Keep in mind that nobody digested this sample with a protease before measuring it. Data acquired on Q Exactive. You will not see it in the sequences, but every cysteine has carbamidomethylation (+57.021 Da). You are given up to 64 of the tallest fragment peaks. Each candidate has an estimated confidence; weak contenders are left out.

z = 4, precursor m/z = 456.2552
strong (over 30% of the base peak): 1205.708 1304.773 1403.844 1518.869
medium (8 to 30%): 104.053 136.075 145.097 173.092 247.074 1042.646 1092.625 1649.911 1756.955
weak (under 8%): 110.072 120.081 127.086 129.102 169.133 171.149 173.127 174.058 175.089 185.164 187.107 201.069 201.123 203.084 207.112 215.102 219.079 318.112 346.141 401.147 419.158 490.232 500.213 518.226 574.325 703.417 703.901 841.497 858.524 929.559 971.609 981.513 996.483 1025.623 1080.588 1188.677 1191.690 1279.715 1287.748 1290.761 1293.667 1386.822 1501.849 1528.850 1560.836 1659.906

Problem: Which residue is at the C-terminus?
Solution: Residue: leucine or isoleucine (L/I).

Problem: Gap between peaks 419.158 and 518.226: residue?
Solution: A difference of 99.068 is observed; it matches valine (V), residue mass 99.068.

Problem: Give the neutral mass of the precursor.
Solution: In daltons, 1820.992, from (m/z − 1.00728) × 4.

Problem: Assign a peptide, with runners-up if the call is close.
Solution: TAMDVVYALKRQGRTL
Confidence: very strong, 99%

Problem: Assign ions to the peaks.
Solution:
104.053 → immonium M
136.075 → immonium Y
145.097 → a2
173.092 → b2
175.089 → internal AM-CO
187.107 → internal DV-CO
203.084 → internal AM
215.102 → internal DV
219.079 → internal MD-CO
247.074 → internal MD
318.112 → internal AMD
346.141 → internal MDV
401.147 → b4-H2O
419.158 → b4
490.232 → a5
500.213 → b5-H2O
518.226 → b5
574.325 → y5
841.497 → y7-NH3
858.524 → y7
971.609 → y8
1025.623 → y9-NH3
1042.646 → y9
1188.677 → y10-NH3
1205.708 → y10
1287.748 → y11-NH3
1304.773 → y11
1386.822 → y12-NH3
1403.844 → y12
1501.849 → y13-NH3
1518.869 → y13
1649.911 → y14